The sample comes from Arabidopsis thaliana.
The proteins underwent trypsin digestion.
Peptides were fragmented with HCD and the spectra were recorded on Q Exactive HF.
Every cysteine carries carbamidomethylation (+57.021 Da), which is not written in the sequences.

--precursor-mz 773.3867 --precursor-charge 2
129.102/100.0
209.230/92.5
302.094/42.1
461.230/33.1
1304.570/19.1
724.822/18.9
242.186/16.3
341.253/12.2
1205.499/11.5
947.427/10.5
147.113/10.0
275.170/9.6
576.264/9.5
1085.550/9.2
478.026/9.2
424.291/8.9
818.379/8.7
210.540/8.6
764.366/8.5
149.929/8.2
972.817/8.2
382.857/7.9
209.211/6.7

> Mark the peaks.
129.102 y1-H2O, 147.113 y1, 242.186 b2, 275.170 y2, 341.253 b3, 461.230 y4, 576.264 y5, 764.366 parent-H2O++, 818.379 y7, 947.427 y8, 1085.550 b9, 1205.499 y10, 1304.570 y11

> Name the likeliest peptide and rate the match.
{"KLVEEEIEDGEQK": "99%"}

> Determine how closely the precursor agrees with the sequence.
Taking 773.3858 as the calculated m/z, the error equals +1.2 ppm.